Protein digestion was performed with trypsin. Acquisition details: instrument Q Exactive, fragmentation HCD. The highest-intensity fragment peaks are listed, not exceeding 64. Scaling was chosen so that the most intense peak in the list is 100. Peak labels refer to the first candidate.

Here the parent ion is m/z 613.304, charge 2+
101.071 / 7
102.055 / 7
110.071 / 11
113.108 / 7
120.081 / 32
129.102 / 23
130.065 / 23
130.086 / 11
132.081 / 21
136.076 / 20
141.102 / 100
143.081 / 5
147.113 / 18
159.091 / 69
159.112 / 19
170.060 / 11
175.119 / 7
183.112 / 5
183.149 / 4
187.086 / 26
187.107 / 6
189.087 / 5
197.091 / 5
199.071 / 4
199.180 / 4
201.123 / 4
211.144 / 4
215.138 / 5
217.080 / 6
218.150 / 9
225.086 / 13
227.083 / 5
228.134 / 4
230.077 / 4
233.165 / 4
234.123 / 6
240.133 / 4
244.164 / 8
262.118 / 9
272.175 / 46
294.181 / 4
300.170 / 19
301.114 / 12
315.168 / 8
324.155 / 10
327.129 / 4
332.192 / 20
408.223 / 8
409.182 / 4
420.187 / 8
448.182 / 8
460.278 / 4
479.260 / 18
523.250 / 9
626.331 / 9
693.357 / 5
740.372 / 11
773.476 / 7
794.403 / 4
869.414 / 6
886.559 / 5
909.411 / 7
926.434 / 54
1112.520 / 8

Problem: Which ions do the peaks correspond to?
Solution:
| m/z | ion |
|---|---|
| 159.091 | W immonium |
| 926.434 | y8 |
| 272.175 | a2 |
| 120.081 | F immonium |
| 129.102 | y1-H2O |
| 332.192 | y3 |
| 300.170 | b2 |
| 147.113 | y1 |
| 479.260 | y4 |
| 301.114 | internal GEN |
| 740.372 | y6 |
| 130.086 | y1-NH3 |
| 218.150 | y2 |
| 626.331 | y5 |
| 262.118 | internal NF |
| 448.182 | internal GENF |
| 1112.520 | y9 |
| 315.168 | y3-NH3 |
| 102.055 | E immonium |
| 909.411 | y8-NH3 |
| 234.123 | internal NF-CO |
| 869.414 | y7 |
| 201.123 | y2-NH3 |

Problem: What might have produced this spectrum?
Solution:
1. LWGENFFNAK (99%)

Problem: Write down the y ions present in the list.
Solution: y1, y2, y3, y4, y5, y6, y7, y8 and y9.

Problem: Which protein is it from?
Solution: Eukaryotic translation elongation factor 2 (eEF2, P13060), residues 250 to 259.

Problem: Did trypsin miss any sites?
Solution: No, none.

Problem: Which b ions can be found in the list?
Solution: b2.